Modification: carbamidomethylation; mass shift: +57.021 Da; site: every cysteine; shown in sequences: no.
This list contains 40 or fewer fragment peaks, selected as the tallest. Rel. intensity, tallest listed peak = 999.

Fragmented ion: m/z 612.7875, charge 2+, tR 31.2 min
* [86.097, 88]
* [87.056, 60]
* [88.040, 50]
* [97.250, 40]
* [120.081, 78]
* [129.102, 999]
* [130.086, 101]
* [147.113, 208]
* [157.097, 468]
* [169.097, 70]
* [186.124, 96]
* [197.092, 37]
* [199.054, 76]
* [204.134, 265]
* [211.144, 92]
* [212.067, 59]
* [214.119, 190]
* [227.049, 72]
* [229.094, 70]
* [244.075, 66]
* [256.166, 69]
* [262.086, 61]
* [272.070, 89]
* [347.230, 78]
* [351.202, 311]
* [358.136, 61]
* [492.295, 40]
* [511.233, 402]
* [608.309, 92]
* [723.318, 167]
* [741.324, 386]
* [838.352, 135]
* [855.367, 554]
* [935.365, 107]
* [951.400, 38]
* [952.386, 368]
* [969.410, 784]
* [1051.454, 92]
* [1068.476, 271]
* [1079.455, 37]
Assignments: 87.06 Imm-N; 120.08 Imm-F; 129.10 a2; 130.09 y1-NH3; 147.11 y1; 157.10 b2; 186.12 y2-H2O; 204.13 y2; 214.12 VN internal; 229.09 NN internal; 244.08 TC-H2O internal; 256.17 b3; 262.09 TC internal; 351.20 y3; 358.14 NNE internal; 511.23 y4; 723.32 y6-H2O; 741.32 y6; 855.37 y7; 951.40 y8-H2O; 952.39 y8-NH3; 969.41 y8; 1051.45 y9-NH3; 1068.48 y9
Peptide call: GVVNNETCFGK (very high, 99%)
Calculated mass: 1223.5605 Da | Precursor mass error: -0.0 ppm | Order not fixed by the main ion series: G1-V2, E6-T7

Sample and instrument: The origin of the sample is Schistosoma mansoni. Sample details: material: esophageal fragment; time: adult, 45 days after mouse infection. Enzymatic digestion was performed using trypsin.